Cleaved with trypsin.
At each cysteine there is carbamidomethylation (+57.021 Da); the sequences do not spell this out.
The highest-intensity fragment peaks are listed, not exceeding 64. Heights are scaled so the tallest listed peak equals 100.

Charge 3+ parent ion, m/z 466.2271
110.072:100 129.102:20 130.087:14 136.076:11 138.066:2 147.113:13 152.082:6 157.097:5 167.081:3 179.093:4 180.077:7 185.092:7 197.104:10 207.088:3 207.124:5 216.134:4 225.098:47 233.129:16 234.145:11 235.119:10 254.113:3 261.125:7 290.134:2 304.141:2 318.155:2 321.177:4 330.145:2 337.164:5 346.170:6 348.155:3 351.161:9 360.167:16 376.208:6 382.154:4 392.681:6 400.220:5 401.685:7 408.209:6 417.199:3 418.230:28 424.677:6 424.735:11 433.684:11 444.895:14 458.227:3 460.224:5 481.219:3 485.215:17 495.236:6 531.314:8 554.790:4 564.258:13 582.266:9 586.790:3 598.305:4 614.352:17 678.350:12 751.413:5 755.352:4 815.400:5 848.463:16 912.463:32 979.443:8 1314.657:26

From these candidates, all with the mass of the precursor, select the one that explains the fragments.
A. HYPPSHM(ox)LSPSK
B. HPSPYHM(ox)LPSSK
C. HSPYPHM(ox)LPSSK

Option C, HSPYPHM(ox)LPSSK. Matching the b and y ions to the spectrum gives 12 for A, 13 for B and 16 for C.

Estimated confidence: secure, 99%
Assignments: 110.07 [H immonium], 129.10 [y1-H2O], 130.09 [y1-NH3], 136.08 [Y immonium], 147.11 [y1], 157.10 [internal SP-CO], 167.08 [internal SP-H2O], 185.09 [internal SP], 197.10 [a2], 207.09 [b2-H2O], 207.12 [internal PH-CO], 216.13 [y2-H2O], 225.10 [b2], 233.13 [internal PY-CO], 234.15 [y2], 235.12 [internal PH], 261.13 [internal PY], 304.14 [b3-H2O], 321.18 [y3], 330.15 [internal SPY-H2O], 348.16 [internal SPY], 351.16 [b6-H2O²⁺], 360.17 [b6²⁺], 376.21 [y7-CH4SO²⁺], 382.15 [internal PHM(ox)], 400.22 [y4-H2O], 408.21 [y7²⁺], 418.23 [y4], 424.68 [b7-H2O²⁺], 433.68 [b7²⁺], 444.90 [prec-CH4SO³⁺], 460.22 [prec-H2O³⁺], 481.22 [b8-H2O²⁺], 485.22 [b4], 495.24 [internal PYPH], 531.31 [y5], 554.79 [y10-CH4SO²⁺], 564.26 [b5-H2O], 582.27 [b5], 586.79 [y10²⁺], 614.35 [y6-CH4SO], 678.35 [y6], 751.41 [y7-CH4SO], 755.35 [internal PYPHM(ox)L], 815.40 [y7], 848.46 [y8-CH4SO], 912.46 [y8], 979.44 [b8]